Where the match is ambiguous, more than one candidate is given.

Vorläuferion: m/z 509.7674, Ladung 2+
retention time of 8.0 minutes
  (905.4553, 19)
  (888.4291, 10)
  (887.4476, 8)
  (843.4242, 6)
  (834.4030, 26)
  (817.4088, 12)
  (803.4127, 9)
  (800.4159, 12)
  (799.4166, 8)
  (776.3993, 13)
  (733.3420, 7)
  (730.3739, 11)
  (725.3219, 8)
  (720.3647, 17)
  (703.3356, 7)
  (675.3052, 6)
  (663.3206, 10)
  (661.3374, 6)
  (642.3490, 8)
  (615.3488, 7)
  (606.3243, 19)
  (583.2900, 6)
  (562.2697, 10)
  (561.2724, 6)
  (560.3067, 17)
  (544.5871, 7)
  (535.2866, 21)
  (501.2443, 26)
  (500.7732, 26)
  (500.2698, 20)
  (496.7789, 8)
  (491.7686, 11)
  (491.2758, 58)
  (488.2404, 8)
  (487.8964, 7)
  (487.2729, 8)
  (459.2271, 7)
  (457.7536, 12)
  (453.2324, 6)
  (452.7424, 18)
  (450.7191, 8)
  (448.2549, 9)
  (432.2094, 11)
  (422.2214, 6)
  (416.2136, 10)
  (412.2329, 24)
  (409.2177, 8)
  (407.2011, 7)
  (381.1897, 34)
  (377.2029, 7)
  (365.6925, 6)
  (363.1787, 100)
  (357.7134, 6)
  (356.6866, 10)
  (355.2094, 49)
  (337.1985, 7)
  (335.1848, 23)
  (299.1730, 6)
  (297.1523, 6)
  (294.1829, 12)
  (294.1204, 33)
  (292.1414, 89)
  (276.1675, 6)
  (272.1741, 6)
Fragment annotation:
276.1675 → y2
299.1730 → b3
448.2549 → y4
453.2324 → y9^2
500.7732 → p-H2O^2
535.2866 → y5
606.3243 → y6
703.3356 → y7-NH3
720.3647 → y7
834.4030 → y8
887.4476 → y9-H2O
888.4291 → y9-NH3
905.4553 → y9
Peptide: IANNASATTR
Assignment confidence: 99%
Mods: none | Chemical formula: C40H71N15O16 | Matched intensity: 18% | Bonds covered: 7 of 9 | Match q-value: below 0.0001 | Precursor neutral mass: 1017.520 Da | Order not fixed by the main ion series: A7-T8, T9-R10

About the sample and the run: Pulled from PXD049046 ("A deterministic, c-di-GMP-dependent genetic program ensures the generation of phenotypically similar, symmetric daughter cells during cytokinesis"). The sample is from Myxococcus xanthus. Proteins were digested with trypsin. How were the spectra acquired? On Orbitrap Exploris 480, using HCD.